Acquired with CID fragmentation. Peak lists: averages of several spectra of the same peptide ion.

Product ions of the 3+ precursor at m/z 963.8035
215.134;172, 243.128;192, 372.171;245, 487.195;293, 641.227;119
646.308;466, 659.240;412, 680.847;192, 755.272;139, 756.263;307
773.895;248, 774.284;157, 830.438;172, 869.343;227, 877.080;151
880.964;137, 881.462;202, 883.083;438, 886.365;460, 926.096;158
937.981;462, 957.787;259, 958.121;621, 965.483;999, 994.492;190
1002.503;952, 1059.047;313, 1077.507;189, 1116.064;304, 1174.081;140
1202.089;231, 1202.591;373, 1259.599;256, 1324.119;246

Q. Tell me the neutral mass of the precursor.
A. 2888.389 Da, calculated as (m/z − 1.00728) × 3.

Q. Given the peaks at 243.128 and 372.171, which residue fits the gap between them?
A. The gap comes to 129.043. The residue that fits is glutamate (E), residue mass 129.043.

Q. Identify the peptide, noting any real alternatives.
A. LEEDGDNIENTLSVALVDTSKPGTTDR - 0.99

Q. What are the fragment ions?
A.
mz,ion
646.308,y6
1077.507,y10
680.847,y13²⁺ +ALV
773.895,y15²⁺ +SV
830.438,y16²⁺ +L
880.964,y17²⁺ +T
937.981,y18²⁺ +N
1002.503,y19²⁺ +E
1059.047,y20²⁺ +I
1116.064,y21²⁺ +N
1202.089,y23²⁺ +GD
1259.599,y24²⁺ +D
1324.119,y25²⁺ +E
883.083,y25³⁺
926.096,y26³⁺ +E
243.128,b2 +LE
372.171,b3 +E
487.195,b4 +D
659.240,b6 +GD
886.365,b8 +NI
641.227,b6-H2O
755.272,b7-H2O
756.263,b7-NH3
869.343,b8-NH3
215.134,a2
957.787,prec-H2O³⁺
958.121,prec-NH3³⁺
881.462,y17²⁺+i
1202.591,y23²⁺+i